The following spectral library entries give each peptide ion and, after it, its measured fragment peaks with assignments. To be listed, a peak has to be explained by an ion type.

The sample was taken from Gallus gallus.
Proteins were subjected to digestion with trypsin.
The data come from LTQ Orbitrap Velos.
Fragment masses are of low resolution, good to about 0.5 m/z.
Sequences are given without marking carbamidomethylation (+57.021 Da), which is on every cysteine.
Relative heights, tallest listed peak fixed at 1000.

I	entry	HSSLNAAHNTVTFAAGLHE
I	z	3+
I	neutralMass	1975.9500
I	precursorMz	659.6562
|m/e|Abundance|ion|
|---:|---:|---:|
|285.08|470|y2|
|410.00|203|b8++|
|455.30|205|y4|
|457.82|267|b9-H2O++|
|466.77|456|b9++|
|517.48|694|b10++|
|526.34|323|y5|
|567.10|590|b11++|
|597.39|390|y6|
|598.45|145|y6 M+1|
|611.01|622|b18+++|
|617.64|319|b12++|
|681.52|583|b7|
|682.44|290|b7 M+1|
|726.55|240|b14++ or y7-H2O|
|744.46|469|y7|
|762.20|161|b15++|
|790.52|573|b16++|
|845.56|1000|y8|
|846.69|447|y8 M+1|
|877.04|351|y17++|
|915.85|220|b18++|
|920.68|570|y18++|
|944.64|449|y9|
|1045.73|382|y10|
|1159.63|150|y11|
ID confidence: 99%